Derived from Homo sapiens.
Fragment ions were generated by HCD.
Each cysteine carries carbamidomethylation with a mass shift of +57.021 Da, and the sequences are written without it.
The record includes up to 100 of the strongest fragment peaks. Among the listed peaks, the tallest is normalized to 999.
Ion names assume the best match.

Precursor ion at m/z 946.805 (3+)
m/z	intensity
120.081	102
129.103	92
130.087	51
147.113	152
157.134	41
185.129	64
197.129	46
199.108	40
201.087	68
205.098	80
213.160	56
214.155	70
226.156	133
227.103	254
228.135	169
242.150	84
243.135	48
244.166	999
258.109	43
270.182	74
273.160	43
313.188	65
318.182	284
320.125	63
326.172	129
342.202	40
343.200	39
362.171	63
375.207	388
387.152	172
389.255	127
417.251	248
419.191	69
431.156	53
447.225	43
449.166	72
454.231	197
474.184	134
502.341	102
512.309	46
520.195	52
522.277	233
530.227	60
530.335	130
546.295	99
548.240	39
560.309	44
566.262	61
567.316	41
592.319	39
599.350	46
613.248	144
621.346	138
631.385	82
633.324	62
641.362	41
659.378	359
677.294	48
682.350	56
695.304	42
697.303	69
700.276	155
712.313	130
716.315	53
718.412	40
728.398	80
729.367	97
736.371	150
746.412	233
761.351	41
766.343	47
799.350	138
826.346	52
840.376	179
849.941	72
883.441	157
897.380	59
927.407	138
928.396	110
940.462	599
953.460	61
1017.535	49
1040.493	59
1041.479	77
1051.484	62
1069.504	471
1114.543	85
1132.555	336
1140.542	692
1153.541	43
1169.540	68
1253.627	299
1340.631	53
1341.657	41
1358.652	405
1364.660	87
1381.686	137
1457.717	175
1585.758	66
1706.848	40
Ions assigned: [(147.113, "y1"), (244.166, "y2"), (375.207, "y3"), (522.277, "y4"), (621.346, "y5"), (736.371, "y6"), (883.441, "y7"), (940.462, "y8"), (1069.504, "y9"), (1140.542, "y10"), (1253.627, "y11"), (1381.686, "y12"), (1706.848, "y15"), (205.098, "b2"), (318.182, "b3"), (417.251, "b4"), (530.335, "b5"), (659.378, "b6"), (746.412, "b7"), (1017.535, "b10"), (1132.555, "b11"), (1358.652, "b13"), (1457.717, "b14"), (129.103, "y1-18"), (130.087, "y1-17"), (226.156, "y2-18"), (1364.660, "y12-17"), (641.362, "b6-18"), (728.398, "b7-18"), (1114.543, "b11-18"), (1340.631, "b13-18"), (389.255, "a4"), (502.341, "a5"), (631.385, "a6"), (718.412, "a7"), (157.134, "int(LA-28)"), (185.129, "int(LA)"), (199.108, "int(PE-28)"), (201.087, "int(AE)"), (213.160, "int(IV)"), (214.155, "int(QL-28)"), (227.103, "int(PE)"), (228.135, "int(VQ)"), (242.150, "int(QL)"), (243.135, "int(LE)"), (258.109, "int(AEG)"), (270.182, "int(GIV)"), (313.188, "int(QLA)"), (320.125, "int(GFD)"), (326.172, "int(PEV)"), (342.202, "int(VLE)"), (362.171, "int(FDV)"), (387.152, "int(PSSD)"), (419.191, "int(GFDV)"), (449.166, "int(EGFD)"), (454.231, "int(PEVQ)"), (567.316, "int(PEVQL)"), (613.248, "int(PSSDPE)"), (120.081, "Imm-F")]
ID: FGIVLESPSSDPEVQLAEGFDVFMPK
Estimated probability: 0.99
Intensity explained: 78% | Bonds covered: 21 of 25 | From protein: BEN domain-containing protein 7 (BEND7, Q8N7W2) | Protein positions: 269-294 | Measured neutral mass: 2837.393 Da | Stretches of unproven order: F1-G2, P8-S10, P12-E13